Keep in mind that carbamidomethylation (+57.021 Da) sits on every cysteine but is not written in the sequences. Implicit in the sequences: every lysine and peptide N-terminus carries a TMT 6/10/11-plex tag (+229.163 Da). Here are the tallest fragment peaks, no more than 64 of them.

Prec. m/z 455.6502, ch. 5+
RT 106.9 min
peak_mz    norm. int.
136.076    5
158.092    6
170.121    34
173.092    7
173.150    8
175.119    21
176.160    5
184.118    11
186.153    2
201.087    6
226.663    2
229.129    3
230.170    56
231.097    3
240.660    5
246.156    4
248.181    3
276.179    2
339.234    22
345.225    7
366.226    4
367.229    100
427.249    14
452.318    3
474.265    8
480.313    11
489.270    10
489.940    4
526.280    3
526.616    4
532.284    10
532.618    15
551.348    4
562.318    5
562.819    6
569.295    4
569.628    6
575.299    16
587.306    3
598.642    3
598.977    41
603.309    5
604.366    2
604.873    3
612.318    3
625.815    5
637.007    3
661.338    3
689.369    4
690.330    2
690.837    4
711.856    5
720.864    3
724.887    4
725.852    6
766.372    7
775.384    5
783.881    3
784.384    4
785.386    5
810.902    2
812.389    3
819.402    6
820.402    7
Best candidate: HIAEEADRKYEEVAR
P(correct): 99%
Alternatives: none
Molecular formula: C93[13C]8H162N26[15N]2O31
Precursor mass error: -1.0 ppm
Intensity explained: 72%
Cleavages seen: 13 of 14
Precursor neutral mass: 2273.215 Da
Order not shown by the fragments: A6-D7
Fragment ions:
175.119,y1
246.156,y2
345.225,y3
474.265,y4
603.309,y5
766.372,y6
562.318,y7(2+)
427.249,y8(3+)
489.270,y10(3+)
532.284,y11(3+)
575.299,y12(3+)
598.977,y13(3+)
367.229,b1
184.118,b1(2+)
480.313,b2
240.660,b2(2+)
551.348,b3
276.179,b3(2+)
158.092,y1-NH3
229.129,y2-NH3
689.369,y9-NH3(2+)
724.887,y10-NH3(2+)
339.234,a1
452.318,a2
173.092,int AE-CO
201.087,int AE
136.076,Imm-Y
230.170,tag ion
532.618,y11(3+) isotope
562.819,y7(2+) isotope

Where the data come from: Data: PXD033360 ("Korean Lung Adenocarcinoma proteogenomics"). The sample material stems from Homo sapiens. The sample: material: lung tissue; clinical group: never-smoker lung adenocarcinoma without EGFR or ALK alteration; extract: tryptic peptides, high-pH reversed-phase fraction, global proteome; fraction: 1. enzyme=trypsin. Acquisition details: instrument Q Exactive, fragmentation HCD.